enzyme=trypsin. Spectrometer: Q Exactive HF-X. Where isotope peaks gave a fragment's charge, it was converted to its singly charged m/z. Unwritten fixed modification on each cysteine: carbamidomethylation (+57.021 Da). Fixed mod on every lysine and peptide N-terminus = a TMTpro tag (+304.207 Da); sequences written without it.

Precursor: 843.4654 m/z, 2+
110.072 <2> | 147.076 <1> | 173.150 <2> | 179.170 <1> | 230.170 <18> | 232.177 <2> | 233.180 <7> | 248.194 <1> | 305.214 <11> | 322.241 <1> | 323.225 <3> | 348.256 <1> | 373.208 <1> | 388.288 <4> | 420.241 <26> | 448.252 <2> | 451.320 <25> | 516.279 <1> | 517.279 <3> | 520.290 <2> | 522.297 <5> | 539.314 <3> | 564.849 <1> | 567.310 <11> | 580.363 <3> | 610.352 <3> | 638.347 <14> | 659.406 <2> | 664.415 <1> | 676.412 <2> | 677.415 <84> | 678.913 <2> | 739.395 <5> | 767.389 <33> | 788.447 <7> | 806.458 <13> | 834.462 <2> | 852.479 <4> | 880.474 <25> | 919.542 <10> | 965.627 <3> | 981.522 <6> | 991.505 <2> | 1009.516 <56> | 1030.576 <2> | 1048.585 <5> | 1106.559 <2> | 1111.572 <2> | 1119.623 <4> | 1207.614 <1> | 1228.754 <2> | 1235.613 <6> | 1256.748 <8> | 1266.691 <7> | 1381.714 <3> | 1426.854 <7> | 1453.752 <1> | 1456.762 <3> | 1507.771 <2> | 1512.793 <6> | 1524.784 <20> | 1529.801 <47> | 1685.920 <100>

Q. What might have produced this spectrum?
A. DFAELEPEK
Est. probability: 0.99

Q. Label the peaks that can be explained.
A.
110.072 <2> n/a | 147.076 <1> n/a | 173.150 <2> n/a | 179.170 <1> n/a | 230.170 <18> n/a | 232.177 <2> n/a | 233.180 <7> n/a | 248.194 <1> n/a | 305.214 <11> tag ion | 322.241 <1> n/a | 323.225 <3> n/a | 348.256 <1> n/a | 373.208 <1> n/a | 388.288 <4> n/a | 420.241 <26> b1 | 448.252 <2> n/a | 451.320 <25> y1 | 516.279 <1> y6-NH3²⁺ | 517.279 <3> n/a | 520.290 <2> n/a | 522.297 <5> n/a | 539.314 <3> a2 | 564.849 <1> n/a | 567.310 <11> b2 | 580.363 <3> y2 | 610.352 <3> a3 | 638.347 <14> b3 | 659.406 <2> y3-H2O | 664.415 <1> n/a | 676.412 <2> n/a | 677.415 <84> y3 | 678.913 <2> n/a | 739.395 <5> a4 | 767.389 <33> b4 | 788.447 <7> y4-H2O | 806.458 <13> y4 | 834.462 <2> p-H2O²⁺ | 852.479 <4> a5 | 880.474 <25> b5 | 919.542 <10> y5 | 965.627 <3> n/a | 981.522 <6> a6 | 991.505 <2> b6-H2O | 1009.516 <56> b6 | 1030.576 <2> y6-H2O | 1048.585 <5> y6 | 1106.559 <2> b7 | 1111.572 <2> n/a | 1119.623 <4> y7 | 1207.614 <1> a8 | 1228.754 <2> n/a | 1235.613 <6> b8 | 1256.748 <8> n/a | 1266.691 <7> y8 | 1381.714 <3> n/a | 1426.854 <7> n/a | 1453.752 <1> n/a | 1456.762 <3> n/a | 1507.771 <2> n/a | 1512.793 <6> n/a | 1524.784 <20> n/a | 1529.801 <47> n/a | 1685.920 <100> p

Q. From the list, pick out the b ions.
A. b1, b2, b3, b4, b5, b6, b7 and b8.